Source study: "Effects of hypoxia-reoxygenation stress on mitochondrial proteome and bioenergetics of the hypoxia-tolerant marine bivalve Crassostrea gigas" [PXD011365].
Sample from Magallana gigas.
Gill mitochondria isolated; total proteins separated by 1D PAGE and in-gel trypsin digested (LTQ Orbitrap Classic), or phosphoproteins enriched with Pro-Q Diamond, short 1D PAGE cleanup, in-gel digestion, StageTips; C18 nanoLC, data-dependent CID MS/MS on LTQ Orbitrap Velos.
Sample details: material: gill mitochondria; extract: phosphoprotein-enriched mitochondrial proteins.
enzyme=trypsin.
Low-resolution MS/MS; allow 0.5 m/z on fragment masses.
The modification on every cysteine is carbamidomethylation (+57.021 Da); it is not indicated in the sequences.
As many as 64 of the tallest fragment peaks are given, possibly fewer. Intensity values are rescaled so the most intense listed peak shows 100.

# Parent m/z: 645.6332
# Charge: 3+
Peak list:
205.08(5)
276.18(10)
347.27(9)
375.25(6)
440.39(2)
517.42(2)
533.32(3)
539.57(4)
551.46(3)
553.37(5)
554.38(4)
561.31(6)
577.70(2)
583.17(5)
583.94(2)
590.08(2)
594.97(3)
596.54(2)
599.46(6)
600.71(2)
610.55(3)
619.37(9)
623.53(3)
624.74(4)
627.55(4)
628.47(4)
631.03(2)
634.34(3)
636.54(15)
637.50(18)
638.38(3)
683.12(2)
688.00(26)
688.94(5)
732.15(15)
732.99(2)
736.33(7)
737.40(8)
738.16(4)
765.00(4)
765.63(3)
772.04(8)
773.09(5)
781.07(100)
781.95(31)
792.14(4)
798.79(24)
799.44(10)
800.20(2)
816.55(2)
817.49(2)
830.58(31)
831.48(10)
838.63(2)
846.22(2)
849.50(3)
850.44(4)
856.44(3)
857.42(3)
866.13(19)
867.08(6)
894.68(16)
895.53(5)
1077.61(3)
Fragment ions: y6 = 799.44, y7 = 856.44, y9²⁺ = 551.46, y11²⁺ = 637.50, y12²⁺ = 688.00, y13²⁺ = 781.07, y14²⁺ = 830.58, y15²⁺ = 866.13, y16²⁺ = 894.68, b2 = 205.08, b3 = 276.18, b4 = 375.25, b5 = 561.31, a4 = 347.27, a5 = 533.32, a6 = 634.34
Ranked matches:
* FGAVWTGDNMGEWSHLK (0.99)
Mods: none | Formula: C88H123N23O25S | Calculated monoisotopic mass: 1933.8781 Da | Share of listed intensity explained: 51% | Bonds covered: 9 of 16 | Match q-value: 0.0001 | Observed mass: 1933.878 Da